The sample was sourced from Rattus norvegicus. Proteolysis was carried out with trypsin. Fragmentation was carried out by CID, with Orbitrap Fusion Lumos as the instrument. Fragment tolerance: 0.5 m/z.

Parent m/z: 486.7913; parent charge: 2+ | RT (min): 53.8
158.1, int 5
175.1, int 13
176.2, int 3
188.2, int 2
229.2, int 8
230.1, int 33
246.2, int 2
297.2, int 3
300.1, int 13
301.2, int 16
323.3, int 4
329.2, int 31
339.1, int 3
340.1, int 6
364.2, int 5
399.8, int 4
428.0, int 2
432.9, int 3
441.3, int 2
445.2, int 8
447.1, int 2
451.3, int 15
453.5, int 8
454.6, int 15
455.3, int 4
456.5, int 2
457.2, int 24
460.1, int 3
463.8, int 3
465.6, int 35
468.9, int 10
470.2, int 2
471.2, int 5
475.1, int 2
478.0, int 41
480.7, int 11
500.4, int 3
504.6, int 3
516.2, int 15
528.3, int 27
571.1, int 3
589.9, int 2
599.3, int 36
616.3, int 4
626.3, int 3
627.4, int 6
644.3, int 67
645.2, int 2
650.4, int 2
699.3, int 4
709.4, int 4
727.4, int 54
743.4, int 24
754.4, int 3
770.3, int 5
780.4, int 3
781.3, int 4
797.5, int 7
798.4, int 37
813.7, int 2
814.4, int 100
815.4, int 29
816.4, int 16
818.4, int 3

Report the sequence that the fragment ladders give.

Precursor: m/z 486.7913; charge: 2+; neutral mass: 971.568 Da.

y series | from C-terminus | start H2O + H+ (19.018):
y1 175.1: +156.1 = R
y2 246.2: +71.1 = A
y4 445.2: +199.0 = a gap consistent with A + Q
y5 516.2: +71.0 = A
y6 644.3: +128.1 = Q
Mass difference, last y ion to MH+: 328.3 = V with the terminal +229.16

b ions, from the N-terminus, starting at a proton (1.007):
b1 329.2: +328.2 = V with the terminal +229.16
b2 457.2: +128.0 = Q
b3 528.3: +71.1 = A
b4 599.3: +71.0 = A
b5 727.4: +128.1 = Q
b6 798.4: +71.0 = A
Remainder from the last b ion to MH+ minus water: 156.2 = R

The assignment is (tmt)-VQAAQAR, and calculation gives its mass as 971.572 Da.

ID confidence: confident
Annotated peaks: 158.1 is y(1)-NH3; 175.1 is y(1); 229.2 is y(2)-NH3; 246.2 is y(2); 301.2 is a(1); 329.2 is b(1); 445.2 is y(4); 457.2 is b(2); 478.0 is prec-H2O 2+; 516.2 is y(5); 528.3 is b(3); 599.3 is b(4); 626.3 is y(6)-H2O; 644.3 is y(6); 645.2 is y(6) 13C; 709.4 is b(5)-H2O; 727.4 is b(5); 780.4 is b(6)-H2O; 798.4 is b(6)